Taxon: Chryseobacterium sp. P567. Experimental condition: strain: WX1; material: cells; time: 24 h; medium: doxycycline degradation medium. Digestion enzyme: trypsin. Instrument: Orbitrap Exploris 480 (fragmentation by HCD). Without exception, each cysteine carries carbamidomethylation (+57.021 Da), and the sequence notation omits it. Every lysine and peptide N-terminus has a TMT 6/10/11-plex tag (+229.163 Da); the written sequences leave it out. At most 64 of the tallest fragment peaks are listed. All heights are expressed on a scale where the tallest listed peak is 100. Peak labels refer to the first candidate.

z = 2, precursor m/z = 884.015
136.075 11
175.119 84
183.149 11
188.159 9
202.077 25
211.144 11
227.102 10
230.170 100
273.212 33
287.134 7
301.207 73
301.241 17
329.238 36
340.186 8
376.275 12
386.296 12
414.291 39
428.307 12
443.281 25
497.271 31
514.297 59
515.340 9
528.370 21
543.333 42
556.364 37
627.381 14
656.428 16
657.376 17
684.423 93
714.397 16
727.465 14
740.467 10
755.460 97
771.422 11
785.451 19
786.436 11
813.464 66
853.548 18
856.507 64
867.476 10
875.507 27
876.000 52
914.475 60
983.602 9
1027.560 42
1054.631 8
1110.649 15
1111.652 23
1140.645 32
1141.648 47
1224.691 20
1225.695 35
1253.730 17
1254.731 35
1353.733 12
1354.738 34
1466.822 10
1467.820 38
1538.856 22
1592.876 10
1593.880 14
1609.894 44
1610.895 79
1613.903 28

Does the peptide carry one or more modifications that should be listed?
No reportable modification.

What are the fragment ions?
y1 at 175.12; tag ion at 230.17; a1 at 273.21; y2-NH3 at 287.13; b1 at 301.21; internal-PLE at 340.19; a2 at 386.30; b2 at 414.29; y4-NH3 at 497.27; y4 at 514.30; a3 at 515.34; b3 at 543.33; y5 at 627.38; b4 at 657.38; b5 at 714.40; y6 at 740.47; y7 at 853.55; prec-NH3^2+ at 875.51; b7 at 914.48; b8 at 1027.56; y10 at 1110.65; b9 at 1140.65; y11 at 1224.69; b10 at 1253.73; y12 at 1353.73; y13 at 1466.82

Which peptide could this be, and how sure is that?
ALENGAEIIIPLER [high, 99%]